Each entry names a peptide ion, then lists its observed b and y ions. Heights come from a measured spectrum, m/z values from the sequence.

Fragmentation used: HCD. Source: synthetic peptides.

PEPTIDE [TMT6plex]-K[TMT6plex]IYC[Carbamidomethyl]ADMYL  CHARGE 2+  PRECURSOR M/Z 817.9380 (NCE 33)
(295.17,50) <y2>
(512.31,50) <b4++>
(547.83,40) <b5++>
(587.43,30) <b1>
(605.34,1000) <b6++>
(670.86,390) <b7++>
(700.51,20) <b2>
(752.39,170) <b8++>
(863.58,20) <b3>
(1209.67,60) <b6>
(1340.71,30) <b7>

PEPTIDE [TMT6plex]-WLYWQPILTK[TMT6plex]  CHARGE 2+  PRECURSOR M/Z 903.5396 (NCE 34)
(376.28,230) <y1>
(416.25,470) <b1>
(477.32,280) <y2>
(529.33,490) <b2>
(590.41,250) <y3>
(692.40,510) <b3>
(703.49,40) <y4>
(800.54,1000) <y5>
(878.48,290) <b4>
(928.60,180) <y6>
(1006.53,440) <b5>
(1114.68,180) <y7>
(1216.67,50) <b7>
(1277.75,120) <y8>
(1329.76,30) <b8>
(1390.83,70) <y9>
(1430.80,20) <b9>

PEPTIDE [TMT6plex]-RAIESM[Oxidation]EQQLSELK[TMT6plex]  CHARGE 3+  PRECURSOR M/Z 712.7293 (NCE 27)
(193.64,10) <b1++>
(285.70,20) <b3++>
(350.22,130) <b4++>
(353.22,10) <y4++>
(376.28,450) <y1>
(386.27,30) <b1>
(393.74,20) <b5++>
(409.76,20) <y5++>
(467.25,40) <b6++>
(473.79,30) <y6++>
(489.36,410) <y2>
(531.78,180) <b7++>
(570.39,20) <b3>
(595.81,360) <b8++>
(618.40,290) <y3>
(659.83,930) <b9++>
(675.86,20) <y9++>
(699.44,40) <b4>
(705.43,1000) <y4>
(716.38,600) <b10++>
(759.89,160) <b11++>
(818.52,290) <y5>
(824.41,150) <b12++>
(880.96,60) <b13++>
(933.50,20) <b6>
(946.58,90) <y6>
(1062.55,20) <b7>
(1074.64,20) <y7>
(1190.60,40) <b8>
(1318.66,20) <b9>

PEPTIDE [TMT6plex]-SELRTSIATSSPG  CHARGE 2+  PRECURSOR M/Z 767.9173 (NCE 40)
(173.09,1000) <y2>
(260.12,150) <y3>
(317.20,100) <b1>
(446.24,200) <b2>
(452.26,30) <b6++>
(508.80,50) <b7++>
(544.32,60) <b8++>
(559.33,100) <b3>
(594.84,60) <b9++>
(638.36,50) <b10++>
(681.87,60) <b11++>
(715.43,20) <b4>
(1089.59,60) <y11>
(1218.63,30) <y12>

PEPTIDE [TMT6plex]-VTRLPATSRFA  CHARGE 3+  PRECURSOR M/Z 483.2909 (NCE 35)
(237.12,133) <y2>
(293.70,1000) <b3++>
(329.24,229) <b1>
(350.24,96) <b4++>
(375.20,313) <y7++>
(430.29,145) <b2>
(434.28,157) <b6++>
(480.26,120) <y4>
(484.81,157) <b7++>
(528.32,181) <b8++>
(560.32,120) <y10++>
(581.30,349) <y5>
(652.34,385) <y6>
(749.39,868) <y7>
(862.48,181) <y8>

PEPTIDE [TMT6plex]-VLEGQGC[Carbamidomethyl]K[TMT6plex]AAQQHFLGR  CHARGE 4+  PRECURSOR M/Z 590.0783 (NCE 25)
(175.12,200) <y1>
(315.18,390) <y5++>
(329.24,120) <b1>
(345.22,510) <y3>
(442.32,120) <b2>
(492.29,1000) <y4>
(622.67,930) <b13+++>
(629.35,910) <y5>
(671.70,710) <b14+++>
(692.90,180) <y10++>
(701.40,460) <b9++>
(709.39,220) <b15+++>
(728.40,280) <b16+++>
(736.92,640) <b10++>
(756.45,330) <b5>
(757.41,510) <y6>
(800.95,660) <b11++>
(801.43,880) <y12++>
(864.98,630) <b12++>
(865.46,570) <y13++>
(885.47,450) <y7>

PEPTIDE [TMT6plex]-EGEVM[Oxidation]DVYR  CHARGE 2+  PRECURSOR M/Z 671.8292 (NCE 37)
(175.12,586) <y1>
(338.18,80) <y2>
(359.21,230) <b1>
(416.23,69) <b2>
(437.25,1000) <y3>
(545.28,448) <b3>
(552.28,80) <y4>
(644.35,299) <b4>
(791.38,34) <b5>
(798.38,11) <y6>
(906.41,195) <b6>
(984.45,34) <y8>
(1005.48,57) <b7>

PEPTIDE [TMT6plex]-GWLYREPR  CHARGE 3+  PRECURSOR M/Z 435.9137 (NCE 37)
(175.12,340) <y1>
(272.17,1000) <y2>
(287.19,160) <b1>
(360.69,20) <y5++>
(401.21,70) <y3>
(417.24,30) <y6++>
(453.26,260) <b5++>
(473.27,500) <b2>
(510.27,20) <y7++>
(517.78,140) <b6++>
(586.36,300) <b3>
(720.38,30) <y5>
(749.42,80) <b4>

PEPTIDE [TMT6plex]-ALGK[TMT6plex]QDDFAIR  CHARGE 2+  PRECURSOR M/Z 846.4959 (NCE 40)
(175.12,840) <y1>
(288.20,50) <y2>
(301.21,330) <b1>
(359.24,80) <y3>
(414.29,150) <b2>
(471.31,50) <b3>
(478.82,20) <b5++>
(506.31,1000) <y4>
(536.33,130) <b6++>
(593.85,420) <b7++>
(611.34,20) <y8++>
(621.34,490) <y5>
(667.38,150) <b8++>
(696.40,40) <y10++>
(702.90,100) <b9++>
(736.36,60) <y6>
(828.57,60) <b4>
(864.42,50) <y7>
(956.63,40) <b5>
(1071.66,200) <b6>
(1186.68,230) <b7>
(1221.68,70) <y8>
(1278.70,80) <y9>
(1333.75,60) <b8>
(1391.78,50) <y10>
(1404.79,40) <b9>

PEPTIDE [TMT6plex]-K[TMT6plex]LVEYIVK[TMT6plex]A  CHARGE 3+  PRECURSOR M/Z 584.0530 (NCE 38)
(294.22,230) <b1++>
(350.76,400) <b2++>
(400.29,570) <b3++>
(447.31,480) <y2>
(464.82,950) <b4++>
(546.35,1000) <b5++>
(587.43,80) <b1>
(602.89,720) <b6++>
(652.42,260) <b7++>
(659.47,320) <y4>
(700.51,30) <b2>
(822.53,250) <y5>
(928.62,110) <b4>
(951.57,250) <y6>
(1050.64,90) <y7>
(1091.69,100) <b5>
(1163.72,50) <y8>
(1204.77,60) <b6>
(1303.84,60) <b7>